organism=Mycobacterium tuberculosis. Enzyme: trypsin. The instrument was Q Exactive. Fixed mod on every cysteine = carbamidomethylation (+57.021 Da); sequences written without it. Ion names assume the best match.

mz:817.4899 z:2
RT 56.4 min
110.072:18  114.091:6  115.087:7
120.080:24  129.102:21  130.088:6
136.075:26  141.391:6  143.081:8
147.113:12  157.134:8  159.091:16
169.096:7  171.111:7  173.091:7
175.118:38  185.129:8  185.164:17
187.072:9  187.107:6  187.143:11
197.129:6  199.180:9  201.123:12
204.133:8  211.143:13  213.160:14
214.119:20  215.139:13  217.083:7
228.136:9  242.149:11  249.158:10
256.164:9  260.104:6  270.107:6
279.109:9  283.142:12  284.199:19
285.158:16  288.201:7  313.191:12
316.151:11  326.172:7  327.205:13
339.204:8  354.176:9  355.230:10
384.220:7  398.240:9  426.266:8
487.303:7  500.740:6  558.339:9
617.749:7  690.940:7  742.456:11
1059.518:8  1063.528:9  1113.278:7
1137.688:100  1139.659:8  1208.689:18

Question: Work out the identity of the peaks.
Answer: y1 +R = 175.118 | y2 +L = 288.201 | y4 +AQ = 487.303 | y5 +A = 558.339 | y7 +LA = 742.456 | y11 = 1137.688 | y12 +A = 1208.689 | b2 +LV = 213.160 | b3 +A = 284.199 | b4 +A = 355.230 | b5 +A = 426.266 | a2 = 185.164 | int. AAA = 214.119 | int. VAA = 242.149 | int. LAA = 256.164 | int. PGQ = 283.142 | int. AAAA = 285.158 | int. LAAA = 327.205 | int. APGQ = 354.176

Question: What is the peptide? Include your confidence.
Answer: LVAAAAPGQILAAAQLR (99%)

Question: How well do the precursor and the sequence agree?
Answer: Taking 817.4910 as the calculated m/z, the error equals -1.4 ppm.

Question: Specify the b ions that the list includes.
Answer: b2, b3, b4 and b5.

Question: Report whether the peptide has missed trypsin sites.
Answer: No.